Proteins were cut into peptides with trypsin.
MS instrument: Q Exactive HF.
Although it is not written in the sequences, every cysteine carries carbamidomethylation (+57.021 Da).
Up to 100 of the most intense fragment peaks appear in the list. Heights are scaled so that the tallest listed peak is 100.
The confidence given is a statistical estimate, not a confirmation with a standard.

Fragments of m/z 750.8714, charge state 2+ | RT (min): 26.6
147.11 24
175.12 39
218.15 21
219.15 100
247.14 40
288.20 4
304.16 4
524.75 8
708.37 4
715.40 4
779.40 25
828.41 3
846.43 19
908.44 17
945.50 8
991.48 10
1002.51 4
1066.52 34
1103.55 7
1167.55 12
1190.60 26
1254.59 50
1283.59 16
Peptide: FVSTGTEATM(ox)TAIR 0.99
Molecular formula: C63H105N17O23S | Calculated mass: 1499.7290 Da | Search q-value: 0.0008
Fragment matches: 175.12 (y_1) | 288.20 (y_2) | 708.37 (y_6) | 779.40 (y_7) | 908.44 (y_8) | 1066.52 (y_10) | 1167.55 (y_11) | 1254.59 (y_12) | 247.14 (b_2) | 715.40 (y_7-CH4SO) | 945.50 (y_9-CH4SO) | 991.48 (y_9-H2O) | 1002.51 (y_10-CH4SO) | 524.75 (y_10-H2O++) | 1103.55 (y_11-CH4SO) | 1190.60 (y_12-CH4SO) | 219.15 (a_2)